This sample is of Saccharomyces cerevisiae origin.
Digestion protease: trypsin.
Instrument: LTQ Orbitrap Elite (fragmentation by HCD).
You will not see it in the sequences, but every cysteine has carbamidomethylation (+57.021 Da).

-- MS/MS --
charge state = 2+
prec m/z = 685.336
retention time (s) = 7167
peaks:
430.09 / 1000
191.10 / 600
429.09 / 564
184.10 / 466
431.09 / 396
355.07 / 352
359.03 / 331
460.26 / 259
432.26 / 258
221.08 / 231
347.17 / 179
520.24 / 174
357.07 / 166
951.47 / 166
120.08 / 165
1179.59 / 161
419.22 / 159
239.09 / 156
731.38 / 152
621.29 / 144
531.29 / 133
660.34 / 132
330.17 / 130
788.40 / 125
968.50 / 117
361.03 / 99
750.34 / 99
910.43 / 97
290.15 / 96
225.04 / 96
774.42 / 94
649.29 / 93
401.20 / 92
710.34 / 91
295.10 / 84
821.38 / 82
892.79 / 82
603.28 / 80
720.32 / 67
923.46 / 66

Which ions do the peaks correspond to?
- 120.08: immonium F
- 191.10: y2
- 290.15: b3
- 347.17: b4
- 401.20: y3-H2O
- 419.22: y3
- 460.26: b5
- 520.24: int(AGYK[+100.0160])
- 531.29: b6
- 621.29: y5-H2O
- 660.34: b7
- 710.34: y6
- 731.38: b8
- 788.40: b9
- 821.38: y7-H2O
- 910.43: y8
- 923.46: a10
- 951.47: b10
- 1179.59: b11

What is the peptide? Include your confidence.
AAFGLAEAGYK[+100.0160]TA
Conf.: good